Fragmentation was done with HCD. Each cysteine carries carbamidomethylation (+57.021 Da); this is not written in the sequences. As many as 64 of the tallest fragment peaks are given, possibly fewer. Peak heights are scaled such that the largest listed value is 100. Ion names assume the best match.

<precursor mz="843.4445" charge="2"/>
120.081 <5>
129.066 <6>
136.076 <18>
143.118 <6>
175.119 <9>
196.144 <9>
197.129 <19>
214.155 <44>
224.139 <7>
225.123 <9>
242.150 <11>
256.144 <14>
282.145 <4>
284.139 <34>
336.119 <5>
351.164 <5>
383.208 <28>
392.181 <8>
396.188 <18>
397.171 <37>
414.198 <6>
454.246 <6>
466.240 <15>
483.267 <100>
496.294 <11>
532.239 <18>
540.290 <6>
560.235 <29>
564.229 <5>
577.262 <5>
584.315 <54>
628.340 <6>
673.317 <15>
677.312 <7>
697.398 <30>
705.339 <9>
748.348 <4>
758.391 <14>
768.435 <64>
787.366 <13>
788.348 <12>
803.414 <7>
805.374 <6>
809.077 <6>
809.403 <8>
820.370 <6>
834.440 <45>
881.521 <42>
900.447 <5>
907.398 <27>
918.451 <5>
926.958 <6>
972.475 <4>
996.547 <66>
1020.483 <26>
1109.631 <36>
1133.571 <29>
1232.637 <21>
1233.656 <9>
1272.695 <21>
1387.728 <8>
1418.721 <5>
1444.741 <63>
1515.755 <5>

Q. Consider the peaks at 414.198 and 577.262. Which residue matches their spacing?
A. gap=163.064; residue=tyrosine (Y); residue mass=163.063

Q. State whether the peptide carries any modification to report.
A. Modifications to report: none.

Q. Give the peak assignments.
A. 175.119 [y1 +R], 483.267 [y4 +PPN], 584.315 [y5 +T], 697.398 [y6 +I], 768.435 [y7 +A], 881.521 [y8 +I], 996.547 [y9 +D], 1109.631 [y10 +L], 1272.695 [y11 +Y], 1387.728 [y12 +D], 1444.741 [y13 +G], 242.150 [b2 +QI], 414.198 [b4 +GD], 577.262 [b5 +Y], 805.374 [b7 +LD], 918.451 [b8 +I], 466.240 [y4-NH3], 628.340 [y11-NH3^2+], 224.139 [b2-H2O], 225.123 [b2-NH3], 282.145 [b3-NH3], 396.188 [b4-H2O], 397.171 [b4-NH3], 560.235 [b5-NH3], 673.317 [b6-NH3], 787.366 [b7-H2O], 788.348 [b7-NH3], 900.447 [b8-H2O], 972.475 [b9-NH3], 214.155 [a2], 834.440 [precursor-H2O^2+], 336.119 [GDY internal], 392.181 [DYL internal], 136.076 [imm. Y]

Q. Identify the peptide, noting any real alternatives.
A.
- QIGDYLDIAITPPNR, secure, 99%

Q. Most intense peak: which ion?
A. What appears at m/z 483.267 is y4, namely the last 4 residues (PPNR), charge 1+.